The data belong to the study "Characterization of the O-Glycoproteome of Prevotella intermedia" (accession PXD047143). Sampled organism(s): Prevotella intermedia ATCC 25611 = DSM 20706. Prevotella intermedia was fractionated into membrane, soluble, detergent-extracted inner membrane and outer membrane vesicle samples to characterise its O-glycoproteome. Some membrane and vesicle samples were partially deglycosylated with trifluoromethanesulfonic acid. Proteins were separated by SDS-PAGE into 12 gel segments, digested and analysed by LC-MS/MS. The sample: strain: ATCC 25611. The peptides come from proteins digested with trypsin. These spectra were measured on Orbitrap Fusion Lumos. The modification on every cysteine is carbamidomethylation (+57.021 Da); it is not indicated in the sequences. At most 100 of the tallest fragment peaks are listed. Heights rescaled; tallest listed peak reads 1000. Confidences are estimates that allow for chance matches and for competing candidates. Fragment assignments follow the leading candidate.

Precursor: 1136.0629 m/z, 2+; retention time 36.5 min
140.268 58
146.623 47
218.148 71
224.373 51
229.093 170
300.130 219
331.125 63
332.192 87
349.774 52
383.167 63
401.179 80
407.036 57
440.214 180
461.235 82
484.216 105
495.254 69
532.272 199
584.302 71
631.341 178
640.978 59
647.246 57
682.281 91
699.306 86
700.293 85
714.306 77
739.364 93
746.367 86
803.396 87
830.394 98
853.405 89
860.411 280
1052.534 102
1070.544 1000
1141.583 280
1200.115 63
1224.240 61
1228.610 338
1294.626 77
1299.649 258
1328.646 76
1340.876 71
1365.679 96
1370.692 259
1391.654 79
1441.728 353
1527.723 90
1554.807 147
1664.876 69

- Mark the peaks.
  1070.544 = y11 | 1441.728 = y16 | 1228.610 = y13 | 860.411 = y9 | 1141.583 = y12 | 1370.692 = y15 | 1299.649 = y14 | 300.130 = b3 | 532.272 = y5 | 440.214 = internal PIGGD | 631.341 = y6 | 229.093 = b2 | 1554.807 = y17 | 484.216 = b5-H2O | 1052.534 = y11-H2O | 830.394 = b8 | 332.192 = y3 | 803.396 = y8 | 699.306 = b7-H2O | 746.367 = y7 | 700.293 = b7-NH3 | 461.235 = y4 | 401.179 = b4 | 218.148 = y2 | 383.167 = b4-H2O

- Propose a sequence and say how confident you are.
  NNATTSQIAAASAPIGGDVAENAK
Probability correct: 99%